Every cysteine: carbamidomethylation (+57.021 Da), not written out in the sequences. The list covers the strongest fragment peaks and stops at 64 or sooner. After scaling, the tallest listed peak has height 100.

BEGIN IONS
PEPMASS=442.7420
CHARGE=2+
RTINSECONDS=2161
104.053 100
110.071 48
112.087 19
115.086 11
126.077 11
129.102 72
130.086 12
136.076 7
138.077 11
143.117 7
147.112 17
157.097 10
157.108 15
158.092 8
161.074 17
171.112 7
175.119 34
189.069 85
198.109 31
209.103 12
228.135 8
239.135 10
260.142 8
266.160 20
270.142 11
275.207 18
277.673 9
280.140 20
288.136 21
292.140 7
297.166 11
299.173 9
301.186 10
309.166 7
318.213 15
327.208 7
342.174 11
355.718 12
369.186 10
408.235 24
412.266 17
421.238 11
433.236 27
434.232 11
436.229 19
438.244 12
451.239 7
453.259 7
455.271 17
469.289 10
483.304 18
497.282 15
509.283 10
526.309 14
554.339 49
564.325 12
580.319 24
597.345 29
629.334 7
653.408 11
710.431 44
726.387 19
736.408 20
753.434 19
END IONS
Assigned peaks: 147.112 y1 +K, 318.213 y2 +K[Carbamyl], 455.271 y3 +H, 526.309 y4 +A, 597.345 y5 +A, 299.173 y5^2+, 753.434 y7 +GV, 189.069 b2 +MG, 288.136 b3 +V, 129.102 y1-H2O, 130.086 y1-NH3, 301.186 y2-NH3, 438.244 y3-NH3, 509.283 y4-NH3, 580.319 y5-NH3, 736.408 y7-NH3, 161.074 a2, 260.142 a3, 434.232 p-NH3^2+, 143.117 internal-VA-CO, 157.097 internal-GV, 171.112 internal-VA, 209.103 internal-AH, 228.135 internal-GVA, 280.140 internal-AAH, 309.166 internal-HK[Carbamyl], 451.239 internal-AAHK[Carbamyl], 104.053 imm M, 110.071 imm H
Proposed sequence: MGVAAHK[Carbamyl]K
Posterior probability: 0.60
Next best: [Carbamyl]-MGVAAHKK (0.25)
Too few site-determining ions to place the modification firmly.
Source protein: Protein S100-A8 (S100A8, P05109); Taxon: Homo sapiens; Neutral mass: 883.469 Da

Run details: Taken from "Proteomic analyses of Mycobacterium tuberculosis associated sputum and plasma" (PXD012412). Species in the dataset: Mycobacterium tuberculosis and Homo sapiens. The sample: extract: FASP tryptic digest. Cleaved with trypsin. MS instrument: Q Exactive | fragmentation: HCD.